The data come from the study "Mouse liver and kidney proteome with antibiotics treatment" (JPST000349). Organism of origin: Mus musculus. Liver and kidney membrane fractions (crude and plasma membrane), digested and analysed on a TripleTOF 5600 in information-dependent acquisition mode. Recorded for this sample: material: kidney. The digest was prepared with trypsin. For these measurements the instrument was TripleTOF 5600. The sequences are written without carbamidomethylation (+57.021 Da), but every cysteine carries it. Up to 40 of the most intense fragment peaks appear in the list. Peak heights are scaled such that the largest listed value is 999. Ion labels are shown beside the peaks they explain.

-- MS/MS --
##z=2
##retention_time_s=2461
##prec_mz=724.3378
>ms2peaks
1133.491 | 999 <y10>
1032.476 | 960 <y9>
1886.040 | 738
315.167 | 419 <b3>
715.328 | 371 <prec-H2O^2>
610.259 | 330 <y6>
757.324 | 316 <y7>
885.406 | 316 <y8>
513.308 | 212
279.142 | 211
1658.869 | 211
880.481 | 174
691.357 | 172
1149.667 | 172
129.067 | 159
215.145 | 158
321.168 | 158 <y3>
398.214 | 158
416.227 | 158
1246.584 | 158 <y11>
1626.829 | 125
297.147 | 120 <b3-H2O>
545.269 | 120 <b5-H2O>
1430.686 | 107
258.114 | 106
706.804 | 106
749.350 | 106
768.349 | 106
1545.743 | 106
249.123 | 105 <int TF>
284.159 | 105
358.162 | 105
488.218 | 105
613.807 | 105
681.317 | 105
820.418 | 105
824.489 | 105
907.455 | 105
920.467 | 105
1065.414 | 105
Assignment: NSLTFQFSSDSSK, 0.99
Calculated mass: 1446.6627 Da
Precursor mass error: -1.1 ppm
Share of listed intensity explained: 50%
Backbone bonds with an ion: 7 of 12
Source protein: Cubilin (Cubn, Q9JLB4)
Taxon: Mus musculus